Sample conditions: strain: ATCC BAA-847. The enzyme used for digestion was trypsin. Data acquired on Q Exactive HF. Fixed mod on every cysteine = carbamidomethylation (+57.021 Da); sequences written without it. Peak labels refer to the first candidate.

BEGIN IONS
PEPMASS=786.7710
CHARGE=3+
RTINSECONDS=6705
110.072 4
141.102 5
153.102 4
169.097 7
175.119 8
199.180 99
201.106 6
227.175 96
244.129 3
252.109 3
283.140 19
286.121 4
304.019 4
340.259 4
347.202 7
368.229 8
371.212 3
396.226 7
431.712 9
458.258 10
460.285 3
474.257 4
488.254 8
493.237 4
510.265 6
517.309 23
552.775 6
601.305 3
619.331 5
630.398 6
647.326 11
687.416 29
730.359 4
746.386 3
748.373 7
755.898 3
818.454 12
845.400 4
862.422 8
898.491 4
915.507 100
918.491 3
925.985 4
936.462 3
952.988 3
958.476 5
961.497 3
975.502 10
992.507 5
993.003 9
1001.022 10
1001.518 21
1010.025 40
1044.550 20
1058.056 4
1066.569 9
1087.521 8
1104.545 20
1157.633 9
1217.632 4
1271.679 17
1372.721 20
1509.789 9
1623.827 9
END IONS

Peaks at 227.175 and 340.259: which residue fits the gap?
The observed gap, 113.084, agrees with the residue mass of leucine or isoleucine (L/I), 113.084.

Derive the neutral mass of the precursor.
2357.291 Da = 3 × (m/z − 1.00728).

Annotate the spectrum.
110.07 imm(H); 141.10 internal PA-CO; 169.10 internal PA; 175.12 y(1); 199.18 a(2); 227.18 b(2); 252.11 internal NH; 283.14 internal PAN; 286.12 internal PMG; 340.26 b(3); 347.20 y(3); 396.23 internal IPAN; 458.26 y(9)++; 460.29 y(4); 510.27 internal PANIN; 517.31 y(5); 630.40 y(6); 647.33 internal PANINH; 687.42 y(7); 746.39 y(14)-H2O++; 818.45 y(8); 915.51 y(9); 925.99 y(17)++; 952.99 y(18)-NH3++; 961.50 y(18)++; 1001.02 y(19)-H2O++; 1001.52 y(19)-NH3++; 1010.03 y(19)++; 1044.55 y(10); 1058.06 y(20)-NH3++; 1066.57 y(20)++; 1157.63 y(11); 1271.68 y(12); 1372.72 y(13); 1509.79 y(14); 1623.83 y(15)

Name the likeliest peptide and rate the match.
LIIPANINHTNLEPMGIGIATR [99%]

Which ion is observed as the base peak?
m/z 915.507 = y(9); the last 9 residues (PMGIGIATR), charge 1+.

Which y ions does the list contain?
y1, y3, y4, y5, y6, y7, y8, y9, y10, y11, y12, y13, y14, y15, y17, y18, y19 and y20.

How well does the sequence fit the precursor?
Theoretical m/z 786.7703; mass error +0.9 ppm.

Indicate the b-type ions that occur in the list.
b2 and b3.